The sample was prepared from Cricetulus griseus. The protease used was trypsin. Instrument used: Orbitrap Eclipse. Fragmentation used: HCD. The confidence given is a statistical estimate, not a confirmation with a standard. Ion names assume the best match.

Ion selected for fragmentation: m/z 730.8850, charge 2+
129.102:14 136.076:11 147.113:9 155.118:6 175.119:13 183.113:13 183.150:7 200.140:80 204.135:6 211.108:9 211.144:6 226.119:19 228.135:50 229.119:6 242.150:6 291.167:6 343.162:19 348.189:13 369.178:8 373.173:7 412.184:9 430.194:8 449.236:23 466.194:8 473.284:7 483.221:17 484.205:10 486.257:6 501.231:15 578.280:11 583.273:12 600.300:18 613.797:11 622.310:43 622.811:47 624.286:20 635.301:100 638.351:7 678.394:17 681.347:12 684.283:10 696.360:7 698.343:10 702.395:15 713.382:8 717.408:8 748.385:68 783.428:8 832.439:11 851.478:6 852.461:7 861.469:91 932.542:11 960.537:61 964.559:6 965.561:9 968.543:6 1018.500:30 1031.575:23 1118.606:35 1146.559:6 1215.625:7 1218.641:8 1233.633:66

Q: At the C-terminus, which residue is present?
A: That is lysine (K).

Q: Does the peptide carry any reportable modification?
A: Modifications to report: none.

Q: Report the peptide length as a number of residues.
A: It has 15 residues.

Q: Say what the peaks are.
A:
635.301: y7
861.469: y9
200.140: a2
748.385: y8
1233.633: y13
960.537: y10
228.135: b2
1118.606: y12
449.236: y5
1031.575: y11
343.162: b3
600.300: b6
483.221: b5-18
501.231: b5
129.102: y1-18
348.189: y4
583.273: b6-17
578.280: y6
484.205: b5-17
211.108: b2-17
412.184: b4-18
147.113: y1
430.194: b4
713.382: b7
696.360: b7-17
1215.625: y13-18
373.173: int DSAV
291.167: y3
229.119: int LD
204.135: y2

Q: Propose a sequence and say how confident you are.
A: NLDSAVLIGETGSGK - very strong, 99%

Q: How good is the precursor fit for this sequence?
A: Theory gives m/z 730.8832; the error is then +2.5 ppm.

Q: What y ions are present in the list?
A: y1, y2, y3, y4, y5, y6, y7, y8, y9, y10, y11, y12 and y13.